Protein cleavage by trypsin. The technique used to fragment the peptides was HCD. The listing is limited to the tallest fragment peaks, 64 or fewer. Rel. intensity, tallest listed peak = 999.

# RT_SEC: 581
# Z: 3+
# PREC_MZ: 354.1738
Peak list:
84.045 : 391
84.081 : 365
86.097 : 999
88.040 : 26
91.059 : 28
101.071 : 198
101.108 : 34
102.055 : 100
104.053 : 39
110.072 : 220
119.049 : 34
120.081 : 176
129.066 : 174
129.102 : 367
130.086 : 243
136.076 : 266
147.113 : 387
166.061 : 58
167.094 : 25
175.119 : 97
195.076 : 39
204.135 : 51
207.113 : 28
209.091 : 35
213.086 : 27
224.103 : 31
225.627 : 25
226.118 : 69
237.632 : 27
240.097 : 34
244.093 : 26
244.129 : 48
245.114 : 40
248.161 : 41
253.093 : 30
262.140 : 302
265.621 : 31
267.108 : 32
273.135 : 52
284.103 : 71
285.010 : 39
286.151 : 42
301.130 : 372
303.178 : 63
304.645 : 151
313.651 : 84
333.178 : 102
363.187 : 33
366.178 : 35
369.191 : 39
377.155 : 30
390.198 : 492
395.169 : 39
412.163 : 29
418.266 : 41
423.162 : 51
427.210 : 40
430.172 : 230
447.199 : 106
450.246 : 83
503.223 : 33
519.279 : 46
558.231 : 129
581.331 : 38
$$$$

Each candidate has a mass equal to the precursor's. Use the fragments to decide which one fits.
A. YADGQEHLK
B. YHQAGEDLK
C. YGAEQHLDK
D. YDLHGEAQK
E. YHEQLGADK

Option E: YHEQLGADK.

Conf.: 0.99
Fragment assignments: 84.045 is Imm-E-H2O | 84.081 is Imm-K-NH3 | 86.097 is Imm-L/I | 88.040 is Imm-D | 101.071 is Imm-Q | 101.108 is Imm-K | 102.055 is Imm-E | 110.072 is Imm-H | 129.066 is int. GA | 129.102 is y(1)-H2O | 130.086 is y(1)-NH3 | 136.076 is Imm-Y | 147.113 is y(1) | 167.094 is y(3)²⁺ | 244.093 is int. GAD | 244.129 is y(2)-H2O | 245.114 is y(2)-NH3 | 262.140 is y(2) | 267.108 is int. HE | 273.135 is a(2) | 301.130 is b(2) | 333.178 is y(3) | 377.155 is int. HEQ-H2O | 390.198 is y(4) | 395.169 is int. HEQ | 412.163 is b(3)-H2O | 430.172 is b(3) | 558.231 is b(4)